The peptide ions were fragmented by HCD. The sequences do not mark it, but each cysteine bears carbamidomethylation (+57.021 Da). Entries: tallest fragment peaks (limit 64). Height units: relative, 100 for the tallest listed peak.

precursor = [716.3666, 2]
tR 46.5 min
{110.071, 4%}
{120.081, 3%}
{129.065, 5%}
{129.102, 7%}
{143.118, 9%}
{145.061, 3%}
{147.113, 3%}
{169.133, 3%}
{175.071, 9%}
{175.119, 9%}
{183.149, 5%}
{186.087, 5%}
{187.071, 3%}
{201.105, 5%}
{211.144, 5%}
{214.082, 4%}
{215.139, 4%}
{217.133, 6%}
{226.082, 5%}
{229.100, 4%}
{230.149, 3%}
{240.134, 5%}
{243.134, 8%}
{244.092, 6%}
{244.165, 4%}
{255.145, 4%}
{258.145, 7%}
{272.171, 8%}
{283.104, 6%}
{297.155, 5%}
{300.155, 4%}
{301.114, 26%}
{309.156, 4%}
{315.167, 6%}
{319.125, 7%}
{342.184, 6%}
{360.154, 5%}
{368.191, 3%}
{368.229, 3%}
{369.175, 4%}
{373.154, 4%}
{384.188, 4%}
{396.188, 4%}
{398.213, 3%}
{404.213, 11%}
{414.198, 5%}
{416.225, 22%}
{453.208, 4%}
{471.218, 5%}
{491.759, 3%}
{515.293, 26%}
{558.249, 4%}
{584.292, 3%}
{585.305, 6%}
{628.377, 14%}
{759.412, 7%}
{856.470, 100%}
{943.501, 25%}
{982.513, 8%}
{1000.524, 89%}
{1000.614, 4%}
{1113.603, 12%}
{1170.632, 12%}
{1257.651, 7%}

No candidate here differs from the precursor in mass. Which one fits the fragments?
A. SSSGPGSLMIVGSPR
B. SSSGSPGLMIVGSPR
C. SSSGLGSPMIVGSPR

Final answer: C, SSSGLGSPMIVGSPR. Matches among the b and y ions: 11 for A, 11 for B and 14 for C.

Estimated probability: 99%
Peak identities: y1+ 175.119; y2+ 272.171; y4+ 416.225; y5+ 515.293; y6+ 628.377; y7+ 759.412; y8+ 856.470; y9+ 943.501; y10+ 1000.524; y11+ 1113.603; y12+ 1170.632; y13+ 1257.651; b2+ 175.071; b4+ 319.125; y2-NH3+ 255.145; y4-H2O+ 398.213; y10-H2O+ 982.513; y10-H2O++ 491.759; b3-H2O+ 244.092; b4-H2O+ 301.114; b5-H2O+ 414.198; b6-H2O+ 471.218; b7-H2O+ 558.249; int. SG 145.061; int. PM-CO 201.105; int. PM 229.100; int. SGL-H2O 240.134; int. SGL 258.145; int. SGLG 315.167; int. PMI 342.184; int. GSPM 373.154; int. PMIVGS 585.305